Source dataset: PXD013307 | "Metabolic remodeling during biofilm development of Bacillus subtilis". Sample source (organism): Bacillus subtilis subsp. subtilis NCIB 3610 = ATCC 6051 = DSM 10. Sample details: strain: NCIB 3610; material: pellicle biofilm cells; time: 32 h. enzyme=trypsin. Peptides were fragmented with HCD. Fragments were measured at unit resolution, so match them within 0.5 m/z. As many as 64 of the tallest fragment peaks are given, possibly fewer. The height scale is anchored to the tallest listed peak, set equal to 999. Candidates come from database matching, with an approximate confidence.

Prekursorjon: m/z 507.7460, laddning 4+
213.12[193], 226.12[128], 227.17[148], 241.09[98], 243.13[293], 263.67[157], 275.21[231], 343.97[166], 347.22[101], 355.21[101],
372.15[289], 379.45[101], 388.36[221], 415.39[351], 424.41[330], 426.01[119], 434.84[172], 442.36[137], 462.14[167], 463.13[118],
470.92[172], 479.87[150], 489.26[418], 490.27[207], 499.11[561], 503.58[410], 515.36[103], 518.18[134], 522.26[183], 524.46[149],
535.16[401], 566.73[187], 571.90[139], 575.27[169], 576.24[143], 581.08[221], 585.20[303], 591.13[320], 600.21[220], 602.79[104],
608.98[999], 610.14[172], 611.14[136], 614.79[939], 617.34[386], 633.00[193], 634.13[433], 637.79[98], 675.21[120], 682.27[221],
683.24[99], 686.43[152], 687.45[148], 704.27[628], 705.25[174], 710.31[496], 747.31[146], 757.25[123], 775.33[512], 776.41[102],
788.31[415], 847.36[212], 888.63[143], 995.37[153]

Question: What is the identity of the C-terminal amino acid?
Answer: Arginine (R)

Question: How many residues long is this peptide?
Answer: The peptide is 17 residues long.

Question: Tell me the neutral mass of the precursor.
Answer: 2026.955 Da, calculated as (m/z − 1.00728) × 4.

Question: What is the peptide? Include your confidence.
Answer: WAERLPDIAEHTSSMER
How sure: 0.99
Close rivals: nothing close

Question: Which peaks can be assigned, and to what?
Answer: {"y(16)³⁺": 614.79, "y(6)": 710.31, "p-H2O⁴⁺": 503.58, "y(7)²⁺": 424.41, "y(15)³⁺ or b(10)²⁺": 591.13, "y(10)²⁺": 581.08, "y(7)": 847.36, "y(4)": 522.26, "y(9)²⁺": 524.46}

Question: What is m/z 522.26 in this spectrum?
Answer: The signal at m/z 522.26 corresponds to y(4), namely the last 4 residues (SMER), charge 1+.

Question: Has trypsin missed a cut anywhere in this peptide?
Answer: 1 altogether: after R4.

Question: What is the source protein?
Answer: Ribonuclease R (rnr, O32231), residues 589 to 605.